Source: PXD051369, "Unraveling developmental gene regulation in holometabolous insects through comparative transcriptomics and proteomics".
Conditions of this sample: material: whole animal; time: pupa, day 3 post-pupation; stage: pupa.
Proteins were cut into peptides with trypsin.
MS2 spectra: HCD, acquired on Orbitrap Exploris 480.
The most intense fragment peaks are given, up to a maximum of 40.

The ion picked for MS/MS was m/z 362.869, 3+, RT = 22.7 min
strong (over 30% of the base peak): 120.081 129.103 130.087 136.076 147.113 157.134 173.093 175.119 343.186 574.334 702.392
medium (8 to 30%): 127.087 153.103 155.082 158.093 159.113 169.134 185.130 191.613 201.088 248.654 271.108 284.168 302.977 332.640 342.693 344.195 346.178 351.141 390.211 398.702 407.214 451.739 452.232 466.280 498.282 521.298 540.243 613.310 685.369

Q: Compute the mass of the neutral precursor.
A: 1085.585 Da [(m/z − 1.00728) × 3].

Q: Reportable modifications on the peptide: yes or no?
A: No, there is none to report.

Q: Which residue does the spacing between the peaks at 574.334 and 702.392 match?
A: The residue matching the gap of 128.058 is glutamine (Q), residue mass 128.059.

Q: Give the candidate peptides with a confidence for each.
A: AIAEQGDKVR (confidence 99%)

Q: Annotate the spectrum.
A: 175.119 is y(1) +R | 574.334 is y(5) | 702.392 is y(6) +Q | 451.739 is y(8)++ +AE | 185.130 is b(2) +AI | 407.214 is b(8)++ | 158.093 is y(1)-NH3 | 685.369 is y(6)-NH3 | 342.693 is y(6)-H2O++ | 343.186 is y(6)-NH3++ | 398.702 is b(8)-NH3++ | 157.134 is a(2)

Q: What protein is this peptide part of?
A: Methionine--tRNA ligase, cytoplasmic (BmMRS, A0A0D6A6H2), residues 959 to 968 (shared; other genes: 1).

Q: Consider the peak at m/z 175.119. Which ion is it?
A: The peak at m/z 175.119 belongs to y(1), i.e. the last residue (R), charge 1+.

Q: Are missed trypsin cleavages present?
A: 1, located after K8.

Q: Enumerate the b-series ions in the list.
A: b2 and b8.